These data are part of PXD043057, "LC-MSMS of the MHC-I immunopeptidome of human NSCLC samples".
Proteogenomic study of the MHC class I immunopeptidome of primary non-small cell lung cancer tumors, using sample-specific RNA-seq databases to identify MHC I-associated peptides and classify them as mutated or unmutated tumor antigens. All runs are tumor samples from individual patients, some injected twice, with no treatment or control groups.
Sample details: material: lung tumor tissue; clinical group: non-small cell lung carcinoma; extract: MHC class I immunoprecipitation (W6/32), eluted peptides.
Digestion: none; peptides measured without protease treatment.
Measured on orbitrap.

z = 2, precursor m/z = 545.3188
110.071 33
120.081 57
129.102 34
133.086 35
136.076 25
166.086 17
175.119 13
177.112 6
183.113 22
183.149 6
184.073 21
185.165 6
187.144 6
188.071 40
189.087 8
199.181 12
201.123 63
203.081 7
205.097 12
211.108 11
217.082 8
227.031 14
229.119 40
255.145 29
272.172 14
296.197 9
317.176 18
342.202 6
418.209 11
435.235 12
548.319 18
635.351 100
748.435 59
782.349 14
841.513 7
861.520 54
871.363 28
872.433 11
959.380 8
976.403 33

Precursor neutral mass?
Subtract 1.00728 from the m/z and multiply the result by 2: 1088.623 Da.

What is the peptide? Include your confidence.
EVLLSIYPR
Confidence in the match: 99%

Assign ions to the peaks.
136.08 is immonium Y, 175.12 is y1, 201.12 is a2, 211.11 is b2-H2O, 229.12 is b2, 255.15 is y2-NH3, 272.17 is y2, 342.20 is b3, 418.21 is y3-NH3, 435.24 is y3, 548.32 is y4, 635.35 is y5, 748.44 is y6, 861.52 is y7

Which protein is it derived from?
Antigen peptide transporter 1 (TAP1, Q03518), residues 459 to 467.